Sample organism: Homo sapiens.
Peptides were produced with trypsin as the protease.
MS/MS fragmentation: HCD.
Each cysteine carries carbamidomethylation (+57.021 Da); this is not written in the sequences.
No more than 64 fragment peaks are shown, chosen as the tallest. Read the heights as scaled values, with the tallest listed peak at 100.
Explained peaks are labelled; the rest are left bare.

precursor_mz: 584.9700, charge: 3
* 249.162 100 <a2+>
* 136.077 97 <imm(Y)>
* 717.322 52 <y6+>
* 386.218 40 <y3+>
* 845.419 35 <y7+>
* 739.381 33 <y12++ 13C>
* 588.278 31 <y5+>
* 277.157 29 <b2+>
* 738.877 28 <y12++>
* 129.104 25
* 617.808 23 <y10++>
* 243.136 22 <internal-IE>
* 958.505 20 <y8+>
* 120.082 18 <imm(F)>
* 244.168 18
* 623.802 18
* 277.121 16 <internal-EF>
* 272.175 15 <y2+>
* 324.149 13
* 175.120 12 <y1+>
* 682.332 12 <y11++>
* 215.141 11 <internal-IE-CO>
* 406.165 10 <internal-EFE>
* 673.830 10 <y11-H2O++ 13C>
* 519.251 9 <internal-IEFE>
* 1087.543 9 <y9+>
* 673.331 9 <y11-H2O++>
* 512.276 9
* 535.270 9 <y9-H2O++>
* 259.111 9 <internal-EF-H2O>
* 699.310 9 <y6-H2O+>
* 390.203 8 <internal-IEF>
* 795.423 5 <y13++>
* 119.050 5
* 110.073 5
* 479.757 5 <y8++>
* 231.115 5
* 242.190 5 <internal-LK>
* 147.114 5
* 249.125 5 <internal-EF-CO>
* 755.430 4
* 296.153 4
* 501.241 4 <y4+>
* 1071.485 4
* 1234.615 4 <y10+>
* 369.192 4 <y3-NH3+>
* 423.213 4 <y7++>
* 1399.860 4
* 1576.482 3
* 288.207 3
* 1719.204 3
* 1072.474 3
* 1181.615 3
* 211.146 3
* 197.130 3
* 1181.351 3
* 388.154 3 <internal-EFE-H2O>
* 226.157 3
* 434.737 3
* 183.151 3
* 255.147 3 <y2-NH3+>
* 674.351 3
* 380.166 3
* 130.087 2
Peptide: YLIEFELKESDNPR
Posterior probability: 0.99
Modified residues: none | Mass error: +8.6 ppm | Matched intensity: 82% | Bond coverage: 13 of 13 | Protein: GTPase-activating protein and VPS9 domain-containing protein 1 (GAPVD1, Q14C86) | Protein positions: 155-168 | Precursor neutral mass: 1751.888 Da | Order not shown by the fragments: none